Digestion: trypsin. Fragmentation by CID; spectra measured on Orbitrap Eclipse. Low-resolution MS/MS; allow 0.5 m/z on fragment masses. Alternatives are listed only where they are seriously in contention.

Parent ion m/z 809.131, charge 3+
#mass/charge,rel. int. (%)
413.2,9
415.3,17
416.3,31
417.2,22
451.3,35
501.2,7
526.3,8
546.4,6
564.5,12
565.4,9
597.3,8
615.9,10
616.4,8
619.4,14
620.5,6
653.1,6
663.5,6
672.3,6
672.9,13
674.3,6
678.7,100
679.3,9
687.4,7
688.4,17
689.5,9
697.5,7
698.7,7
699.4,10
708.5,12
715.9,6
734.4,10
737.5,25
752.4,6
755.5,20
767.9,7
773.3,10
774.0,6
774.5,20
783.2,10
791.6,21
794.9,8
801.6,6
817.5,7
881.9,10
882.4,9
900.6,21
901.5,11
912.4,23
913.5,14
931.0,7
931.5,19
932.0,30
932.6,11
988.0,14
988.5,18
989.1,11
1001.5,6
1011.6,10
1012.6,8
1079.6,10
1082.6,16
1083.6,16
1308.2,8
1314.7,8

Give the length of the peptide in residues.
21 amino acid residues.

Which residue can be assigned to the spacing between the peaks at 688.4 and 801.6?
The interval measures 113.2 and matches leucine or isoleucine (L/I), residue mass 113.1.

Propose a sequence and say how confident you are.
{"[+304.2071]-GVINLVTGDGIAVSEVALTHR": 0.99}

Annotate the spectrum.
413.2 [y3], 526.3 [y4], 546.4 [a3], 597.3 [y5], 615.9 [b10^2], 663.5 [b11-18^2], 672.9 [b11^2], 688.4 [b4], 689.5 [b4 M+1], 801.6 [b5], 900.6 [b6], 901.5 [b6 M+1], 912.4 [y8], 913.5 [y8 M+1], 1001.5 [b7], 1011.6 [y9], 1012.6 [y9 M+1], 1082.6 [y10]

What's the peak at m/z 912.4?
The peak at m/z 912.4 is the ion y8, which here means the last 8 residues (SEVALTHR), charge 1+.

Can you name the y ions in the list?
y3, y4, y5, y8, y9 and y10.

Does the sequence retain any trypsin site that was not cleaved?
The peptide contains none.